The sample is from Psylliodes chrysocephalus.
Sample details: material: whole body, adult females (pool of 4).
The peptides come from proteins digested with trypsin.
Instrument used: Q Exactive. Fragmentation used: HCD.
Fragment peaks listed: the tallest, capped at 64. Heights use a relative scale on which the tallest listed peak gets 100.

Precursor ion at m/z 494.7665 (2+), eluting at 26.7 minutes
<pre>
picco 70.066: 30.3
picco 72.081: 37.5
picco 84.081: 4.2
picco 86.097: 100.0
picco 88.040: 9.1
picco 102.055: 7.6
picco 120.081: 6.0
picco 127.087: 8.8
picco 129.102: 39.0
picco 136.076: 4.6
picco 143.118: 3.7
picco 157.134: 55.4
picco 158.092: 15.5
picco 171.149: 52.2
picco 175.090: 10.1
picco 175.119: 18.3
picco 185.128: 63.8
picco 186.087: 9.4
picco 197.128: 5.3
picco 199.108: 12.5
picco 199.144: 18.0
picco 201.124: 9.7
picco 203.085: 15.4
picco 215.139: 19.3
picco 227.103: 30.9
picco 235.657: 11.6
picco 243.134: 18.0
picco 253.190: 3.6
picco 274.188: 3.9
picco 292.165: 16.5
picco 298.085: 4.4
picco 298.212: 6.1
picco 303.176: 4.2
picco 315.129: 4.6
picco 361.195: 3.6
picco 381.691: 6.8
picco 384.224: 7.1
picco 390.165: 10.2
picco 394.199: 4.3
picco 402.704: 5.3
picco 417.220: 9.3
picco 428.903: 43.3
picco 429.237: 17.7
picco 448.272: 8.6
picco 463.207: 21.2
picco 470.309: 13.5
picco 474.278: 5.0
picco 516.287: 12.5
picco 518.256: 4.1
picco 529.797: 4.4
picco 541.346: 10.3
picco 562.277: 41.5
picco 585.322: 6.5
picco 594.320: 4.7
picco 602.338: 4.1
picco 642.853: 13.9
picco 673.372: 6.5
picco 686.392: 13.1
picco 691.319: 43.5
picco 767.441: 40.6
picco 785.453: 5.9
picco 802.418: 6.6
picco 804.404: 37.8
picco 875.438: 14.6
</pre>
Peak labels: 72.081 = imm V, 86.097 = imm L/I, 157.134 = a2, 158.092 = y1-NH3, 175.119 = y1, 185.128 = b2, 215.139 = int(LQ[+0.9840]-CO), 243.134 = int(LQ[+0.9840]), 298.212 = b3, 303.176 = y2, 402.704 = y6++, 463.207 = y3, 562.277 = y4, 691.319 = y5, 804.404 = y6, 875.438 = y7
Assignment: LALQ[+0.9840]VC[+57.0215]QR (0.99)
Modified residues: deamidation on Q4 and carbamidomethylation on C6
Elemental formula: C41H73N13O13S
Theoretical neutral mass: 987.5172 Da
Backbone bonds with an ion: 7 of 7
Protein's organism: Psylliodes chrysocephalus
Observed mass: 987.518 Da